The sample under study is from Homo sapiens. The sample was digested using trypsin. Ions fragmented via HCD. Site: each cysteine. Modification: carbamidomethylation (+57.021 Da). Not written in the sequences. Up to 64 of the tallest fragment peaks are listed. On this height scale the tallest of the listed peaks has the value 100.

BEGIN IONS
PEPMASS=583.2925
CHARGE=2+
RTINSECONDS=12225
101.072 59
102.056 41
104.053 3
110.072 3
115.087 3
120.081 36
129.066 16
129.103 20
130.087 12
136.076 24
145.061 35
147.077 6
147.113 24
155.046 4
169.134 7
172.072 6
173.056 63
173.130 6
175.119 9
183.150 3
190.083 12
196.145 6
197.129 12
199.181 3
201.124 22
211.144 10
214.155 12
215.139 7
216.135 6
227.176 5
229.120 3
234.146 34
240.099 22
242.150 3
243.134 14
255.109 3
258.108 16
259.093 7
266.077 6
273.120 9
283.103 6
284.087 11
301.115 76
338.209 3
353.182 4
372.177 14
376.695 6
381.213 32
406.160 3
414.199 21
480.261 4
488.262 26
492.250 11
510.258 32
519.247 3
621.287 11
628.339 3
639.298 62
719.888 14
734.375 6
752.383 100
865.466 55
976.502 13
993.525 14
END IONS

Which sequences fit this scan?
[+43.0058]-EQILEEFSK, probability 99%

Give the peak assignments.
752.38: y6
301.12: b2
173.06: b1
639.30: y5
101.07: imm(Q)
865.47: y7
102.06: imm(E)
120.08: imm(F)
145.06: a1
234.15: y2
381.21: y3
510.26: y4
488.26: y8-H2O++
147.11: y1
414.20: b3
129.10: y1-H2O
993.53: y8
372.18: internal LEE
243.13: internal LE
976.50: y8-NH3
130.09: y1-NH3
214.16: internal QI-CO
621.29: y5-H2O
284.09: b2-NH3
492.25: y4-H2O
273.12: a2
215.14: internal LE-CO
259.09: internal EE
216.14: y2-H2O
283.10: b2-H2O
376.70: y6++
734.38: y6-H2O
227.18: internal IL
199.18: internal IL-CO
519.25: internal LEEF
406.16: internal EEF
242.15: internal QI

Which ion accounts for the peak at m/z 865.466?
The ion at m/z 865.466 is y7, corresponding to the last 7 residues (ILEEFSK), charge 1+.